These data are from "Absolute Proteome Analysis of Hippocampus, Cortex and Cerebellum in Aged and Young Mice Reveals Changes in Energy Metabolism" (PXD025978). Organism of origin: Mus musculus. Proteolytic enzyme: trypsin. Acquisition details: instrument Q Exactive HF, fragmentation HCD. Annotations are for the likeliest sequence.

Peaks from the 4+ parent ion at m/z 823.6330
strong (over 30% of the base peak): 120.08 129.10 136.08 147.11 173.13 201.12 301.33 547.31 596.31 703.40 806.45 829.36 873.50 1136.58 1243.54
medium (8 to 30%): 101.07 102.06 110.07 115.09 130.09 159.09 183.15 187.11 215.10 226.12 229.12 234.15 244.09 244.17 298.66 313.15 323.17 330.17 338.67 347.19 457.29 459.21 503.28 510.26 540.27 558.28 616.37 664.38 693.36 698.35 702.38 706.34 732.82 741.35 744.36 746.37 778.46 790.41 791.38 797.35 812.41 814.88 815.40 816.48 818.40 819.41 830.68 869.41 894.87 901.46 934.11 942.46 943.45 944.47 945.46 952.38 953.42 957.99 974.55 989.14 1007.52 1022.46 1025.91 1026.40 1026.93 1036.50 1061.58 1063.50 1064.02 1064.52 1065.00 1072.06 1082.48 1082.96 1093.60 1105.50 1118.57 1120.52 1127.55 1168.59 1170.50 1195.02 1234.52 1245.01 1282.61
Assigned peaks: 101.07 -> immonium Q, 102.06 -> immonium E, 120.08 -> immonium F, 129.10 -> y1-H2O, 130.09 -> y1-NH3, 136.08 -> immonium Y, 147.11 -> y1, 234.15 -> y2, 298.66 -> b6^2+, 323.17 -> internal-PPQ, 338.67 -> b7-NH3^2+, 347.19 -> b7^2+, 510.26 -> y4, 596.31 -> b6, 693.36 -> b7, 698.35 -> internal-PPQIFN[Deamidated], 744.36 -> y6, 778.46 -> a8, 806.45 -> b8, 829.36 -> y21^3+, 894.87 -> y15^2+, 952.38 -> y16^2+, 1022.46 -> y8, 1025.91 -> y17^2+, 1026.40 -> y17^2+ isotope, 1195.02 -> y20^2+, 1234.52 -> y21-H2O^2+, 1243.54 -> y21^2+
Rank 1: KPAQGNPLPPQIFN[Deamidated]GDRYCGDYDSFFESK
ID confidence: 90%
Close rivals: none found
Mass error: +1.5 ppm
Intensity explained: 40%
Bond coverage: 12 of 28
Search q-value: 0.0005
Source protein: SH3 domain-binding glutamic acid-rich-like protein 2 (Sh3bgrl2, Q8BG73)
Species: Mus musculus
Order taken from the database: K1-N6, P10-I12, G15-D21, Y22-D23, S24-F25, F26-E27